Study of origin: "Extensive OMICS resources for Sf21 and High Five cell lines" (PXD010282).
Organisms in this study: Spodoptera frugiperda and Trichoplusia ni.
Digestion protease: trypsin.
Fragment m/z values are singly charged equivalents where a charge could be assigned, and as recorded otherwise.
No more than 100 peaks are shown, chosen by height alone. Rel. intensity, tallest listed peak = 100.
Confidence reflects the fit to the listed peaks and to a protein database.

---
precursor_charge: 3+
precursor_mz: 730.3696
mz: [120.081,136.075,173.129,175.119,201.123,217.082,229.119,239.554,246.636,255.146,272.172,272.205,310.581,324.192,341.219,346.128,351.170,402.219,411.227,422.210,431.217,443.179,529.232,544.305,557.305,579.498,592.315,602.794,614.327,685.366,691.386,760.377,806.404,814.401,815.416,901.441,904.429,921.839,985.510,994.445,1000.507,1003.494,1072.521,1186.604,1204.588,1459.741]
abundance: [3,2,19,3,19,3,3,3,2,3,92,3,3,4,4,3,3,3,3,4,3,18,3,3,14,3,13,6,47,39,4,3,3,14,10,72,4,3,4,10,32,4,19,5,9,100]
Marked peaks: 175.119 [y(1)]; 272.172 [y(2)]; 557.305 [y(5)]; 614.327 [y(6)]; 685.366 [y(7)]; 814.401 [y(8)]; 901.441 [y(9)]; 1000.507 [y(10)]; 1186.604 [y(12)]; 201.123 [b(2)]; 431.217 [b(4)]; 544.305 [b(5)]; 760.377 [b(7)]; 904.429 [b(9)]; 1003.494 [b(10)]; 255.146 [y(2)-NH3]; 1072.521 [b(11)-H2O]; 173.129 [a(2)]; 217.082 [int. TD]; 229.119 [int. VE]
Match: TVTELTDSGVSVVSEAGGVEPR
Reliability: 99%
Next best: none in contention
Formula: C91H153N25O37
Calculated mass: 2188.0859 Da
Explained intensity: 64%
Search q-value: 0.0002
Taxon: Trichoplusia ni
Observed mass: 2188.087 Da
Residues the ladder does not order: T1-V2, T3-E4, T6-D7, S8-G9, S11-V12, G18-E20